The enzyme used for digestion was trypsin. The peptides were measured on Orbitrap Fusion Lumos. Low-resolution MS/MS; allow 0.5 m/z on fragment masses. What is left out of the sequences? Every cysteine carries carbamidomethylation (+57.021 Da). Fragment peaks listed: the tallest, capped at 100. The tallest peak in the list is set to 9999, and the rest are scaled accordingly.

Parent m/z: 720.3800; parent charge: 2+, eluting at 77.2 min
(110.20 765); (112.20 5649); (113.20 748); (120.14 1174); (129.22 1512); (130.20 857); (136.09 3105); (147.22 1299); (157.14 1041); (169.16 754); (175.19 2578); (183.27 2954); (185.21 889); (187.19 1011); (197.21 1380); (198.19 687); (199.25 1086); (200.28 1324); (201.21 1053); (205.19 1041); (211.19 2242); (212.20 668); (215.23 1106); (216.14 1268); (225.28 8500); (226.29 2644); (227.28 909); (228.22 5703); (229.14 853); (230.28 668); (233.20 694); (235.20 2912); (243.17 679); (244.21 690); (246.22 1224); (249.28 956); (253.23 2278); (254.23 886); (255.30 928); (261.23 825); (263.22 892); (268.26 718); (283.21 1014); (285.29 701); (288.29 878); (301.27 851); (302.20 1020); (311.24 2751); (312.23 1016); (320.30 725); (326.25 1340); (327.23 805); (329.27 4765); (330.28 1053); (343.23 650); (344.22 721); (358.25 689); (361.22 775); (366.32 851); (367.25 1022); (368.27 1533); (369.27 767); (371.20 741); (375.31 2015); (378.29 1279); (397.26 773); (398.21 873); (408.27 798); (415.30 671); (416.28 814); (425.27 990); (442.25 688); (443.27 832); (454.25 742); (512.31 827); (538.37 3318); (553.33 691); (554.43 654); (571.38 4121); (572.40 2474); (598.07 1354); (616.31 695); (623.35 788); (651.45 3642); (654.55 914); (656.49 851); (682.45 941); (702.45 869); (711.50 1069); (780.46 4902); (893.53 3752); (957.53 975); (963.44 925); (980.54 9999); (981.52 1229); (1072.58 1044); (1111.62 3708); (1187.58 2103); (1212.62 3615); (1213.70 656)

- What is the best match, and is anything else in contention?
  LNTMSLELYSLR
Probability correct: 0.99

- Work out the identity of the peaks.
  {"immonium Y": 136.09, "y(1)-H2O": 157.14, "y(1)": 175.19, "a(2)": 200.28, "b(2)-NH3": 211.19, "b(2)": 228.22, "y(2)": 288.29, "a(3)": 301.27, "b(3)-H2O": 311.24, "b(3)": 329.27, "y(3)-NH3": 358.25, "y(3)": 375.31, "b(4)-H2O": 442.25, "b(4)-NH3": 443.27, "y(4)": 538.37, "y(5)": 651.45, "prec-H2O²⁺": 711.50, "y(6)": 780.46, "y(7)": 893.53, "y(8)": 980.54, "y(8)+i": 981.52, "y(9)": 1111.62, "y(10)": 1212.62, "y(10)+i": 1213.70}

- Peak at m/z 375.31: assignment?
  What appears at m/z 375.31 is y(3), namely the last 3 residues (SLR), charge 1+.

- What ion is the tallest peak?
  m/z 980.54 is assigned as y(8), that is, the last 8 residues (SLELYSLR), charge 1+.

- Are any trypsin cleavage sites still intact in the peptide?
  Missed cleavages: none.

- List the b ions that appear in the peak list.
  b2 and b3.